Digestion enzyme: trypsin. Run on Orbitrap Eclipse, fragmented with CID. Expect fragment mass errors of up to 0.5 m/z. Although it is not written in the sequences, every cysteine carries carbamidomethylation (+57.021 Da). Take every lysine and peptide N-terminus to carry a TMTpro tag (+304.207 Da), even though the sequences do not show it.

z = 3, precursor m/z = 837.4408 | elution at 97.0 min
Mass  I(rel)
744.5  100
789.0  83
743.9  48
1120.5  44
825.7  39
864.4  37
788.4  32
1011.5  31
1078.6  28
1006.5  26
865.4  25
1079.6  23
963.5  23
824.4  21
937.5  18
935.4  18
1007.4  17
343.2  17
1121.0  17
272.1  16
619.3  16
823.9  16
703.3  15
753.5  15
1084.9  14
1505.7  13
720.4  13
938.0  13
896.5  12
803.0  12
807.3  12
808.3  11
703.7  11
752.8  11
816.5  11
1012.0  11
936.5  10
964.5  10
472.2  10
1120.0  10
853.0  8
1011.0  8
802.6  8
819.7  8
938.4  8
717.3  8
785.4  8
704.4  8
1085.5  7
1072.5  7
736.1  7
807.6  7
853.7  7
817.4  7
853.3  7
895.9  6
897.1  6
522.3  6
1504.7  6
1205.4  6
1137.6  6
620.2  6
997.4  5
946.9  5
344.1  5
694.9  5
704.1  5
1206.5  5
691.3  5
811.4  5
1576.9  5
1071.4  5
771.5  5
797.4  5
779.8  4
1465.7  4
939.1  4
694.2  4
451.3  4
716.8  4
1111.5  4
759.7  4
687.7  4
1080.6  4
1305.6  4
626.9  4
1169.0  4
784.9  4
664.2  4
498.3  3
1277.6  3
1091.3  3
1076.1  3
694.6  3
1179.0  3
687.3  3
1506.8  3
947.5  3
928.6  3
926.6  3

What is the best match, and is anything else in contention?
ADLVLFDPETVAAGSTFEAPR
ID confidence: firm
Close rivals: none

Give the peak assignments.
272.1	y2
343.2	y3
472.2	y4
619.3	y5
620.2	y5 iso1
703.7	b10 2+
716.8	y14 2+
720.4	y6
743.9	b11-H2O 2+
752.8	b11 2+
788.4	b12 2+
807.3	y7
816.5	b5
817.4	b5 iso1
824.4	b13 2+
853.0	b14 2+
864.4	y8
865.4	y8 iso1
896.5	b15 2+
935.4	y9
936.5	y9 iso1
937.5	b16-H2O 2+
963.5	b6
964.5	b6 iso1
1006.5	y10
1007.4	y10 iso1
1011.5	b17-H2O 2+
1078.6	b7
1079.6	b7 iso1
1084.9	b18 2+
1120.5	b19 2+
1504.7	b11

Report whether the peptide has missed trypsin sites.
No missed cleavages.

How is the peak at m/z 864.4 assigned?
m/z 864.4 is identified as y8, representing the last 8 residues (GSTFEAPR), charge 1+.

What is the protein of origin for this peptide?
Putative D-aminoacylase (KY5_5126c, A0A291QF86), residues 483 to 503.